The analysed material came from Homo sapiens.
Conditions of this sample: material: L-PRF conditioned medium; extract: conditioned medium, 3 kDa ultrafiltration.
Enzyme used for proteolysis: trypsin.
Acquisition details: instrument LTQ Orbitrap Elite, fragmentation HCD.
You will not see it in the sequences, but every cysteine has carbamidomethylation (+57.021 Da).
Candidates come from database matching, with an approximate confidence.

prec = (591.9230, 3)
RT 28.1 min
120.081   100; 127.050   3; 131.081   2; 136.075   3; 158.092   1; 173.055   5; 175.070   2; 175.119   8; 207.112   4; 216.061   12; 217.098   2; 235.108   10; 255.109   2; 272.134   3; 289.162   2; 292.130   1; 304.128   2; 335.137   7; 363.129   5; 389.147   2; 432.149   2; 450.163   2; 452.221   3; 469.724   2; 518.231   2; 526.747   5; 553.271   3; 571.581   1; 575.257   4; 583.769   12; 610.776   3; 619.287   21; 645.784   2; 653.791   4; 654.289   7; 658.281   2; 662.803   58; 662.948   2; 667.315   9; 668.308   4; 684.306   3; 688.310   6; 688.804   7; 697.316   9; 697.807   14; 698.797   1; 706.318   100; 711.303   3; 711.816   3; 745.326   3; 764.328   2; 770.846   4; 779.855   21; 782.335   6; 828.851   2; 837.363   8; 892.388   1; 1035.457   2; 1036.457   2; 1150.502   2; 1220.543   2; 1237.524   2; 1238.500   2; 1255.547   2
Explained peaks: imm F 120.081 | imm Y 136.075 | y1-NH3 158.092 | int. SS 175.070 | y1 175.119 | int. FS-CO 207.112 | b2 216.061 | int. FS-H2O 217.098 | int. FS 235.108 | y2-NH3 272.134 | y2 289.162 | a3 335.137 | b3 363.129 | b4-H2O 432.149 | b4 450.163 | y3 452.221 | y7(2+) 469.724 | y8-NH3(2+) 518.231 | y8(2+) 526.747 | y4 553.271 | y9-NH3(2+) 575.257 | y9(2+) 583.769 | y10-NH3(2+) 610.776 | y10(2+) 619.287 | y11-H2O(2+) 653.791 | y11-NH3(2+) 654.289 | y11(2+) 662.803 | y5 667.315 | y12-H2O(2+) 697.316 | y12-NH3(2+) 697.807 | y12(2+) 706.318 | y6-H2O 764.328 | y13-H2O(2+) 770.846 | y13(2+) 779.855 | y6 782.335 | y14-NH3(2+) 828.851 | y14(2+) 837.363 | y8-NH3 1035.457 | y8-NH3 iso1 1036.457 | y10-NH3 1220.543
Top candidate: [Carbamyl]-GDFSSANNRDNTYNR
Confidence: 0.90
Runners-up: nothing close
Mods: carbamylation on the N-terminus
Monoisotopic mass: 1772.7463 Da
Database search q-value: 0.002
From protein: Fibrinogen alpha chain (FGA, P02671)
Measured neutral mass: 1772.747 Da